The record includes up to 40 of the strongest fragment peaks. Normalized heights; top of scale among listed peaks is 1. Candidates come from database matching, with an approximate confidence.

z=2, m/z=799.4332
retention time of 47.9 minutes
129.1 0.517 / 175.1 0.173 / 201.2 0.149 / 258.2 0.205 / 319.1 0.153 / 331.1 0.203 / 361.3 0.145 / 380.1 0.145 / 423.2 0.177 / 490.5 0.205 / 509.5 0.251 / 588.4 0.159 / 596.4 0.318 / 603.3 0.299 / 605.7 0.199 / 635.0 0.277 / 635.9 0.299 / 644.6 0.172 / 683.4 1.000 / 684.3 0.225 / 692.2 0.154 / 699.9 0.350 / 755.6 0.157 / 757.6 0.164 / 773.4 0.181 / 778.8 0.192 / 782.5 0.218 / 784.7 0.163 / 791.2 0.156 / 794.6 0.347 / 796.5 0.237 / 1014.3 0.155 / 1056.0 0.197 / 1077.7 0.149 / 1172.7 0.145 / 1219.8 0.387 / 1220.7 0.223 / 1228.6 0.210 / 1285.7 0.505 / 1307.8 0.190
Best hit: KYSPSQISAFTLQK [fairly high, 90%]
Mods: none; Error: +0.4 ppm; Bonds covered: 2 of 13; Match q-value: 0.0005; From protein: Chaperone protein DnaK (dnaK, A9W6R7); Location: 109-122
Assigned peaks:
129.1 0.517 (y1-H2O) / 175.1 0.173 (none) / 201.2 0.149 (none) / 258.2 0.205 (y2-NH3) / 319.1 0.153 (none) / 331.1 0.203 (none) / 361.3 0.145 (b3-H2O) / 380.1 0.145 (none) / 423.2 0.177 (none) / 490.5 0.205 (none) / 509.5 0.251 (y9-H2O^2+) / 588.4 0.159 (none) / 596.4 0.318 (none) / 603.3 0.299 (none) / 605.7 0.199 (none) / 635.0 0.277 (none) / 635.9 0.299 (none) / 644.6 0.172 (none) / 683.4 1.000 (none) / 684.3 0.225 (none) / 692.2 0.154 (none) / 699.9 0.350 (none) / 755.6 0.157 (none) / 757.6 0.164 (none) / 773.4 0.181 (none) / 778.8 0.192 (none) / 782.5 0.218 (none) / 784.7 0.163 (none) / 791.2 0.156 (none) / 794.6 0.347 (y7) / 796.5 0.237 (none) / 1014.3 0.155 (none) / 1056.0 0.197 (none) / 1077.7 0.149 (none) / 1172.7 0.145 (none) / 1219.8 0.387 (y11) / 1220.7 0.223 (y11 isotope) / 1228.6 0.210 (none) / 1285.7 0.505 (none) / 1307.8 0.190 (none)

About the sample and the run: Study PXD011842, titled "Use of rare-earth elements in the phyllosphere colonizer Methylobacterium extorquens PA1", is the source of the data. The biological material was derived from Methylorubrum extorquens PA1. Conditions of this sample: strain: PA1; material: bacterial cells; setting: in planta (Arabidopsis thaliana phyllosphere). The protease here was trypsin. Spectra from Orbitrap Fusion, fragmentation method HCD. Expect fragment mass errors of up to 0.5 m/z.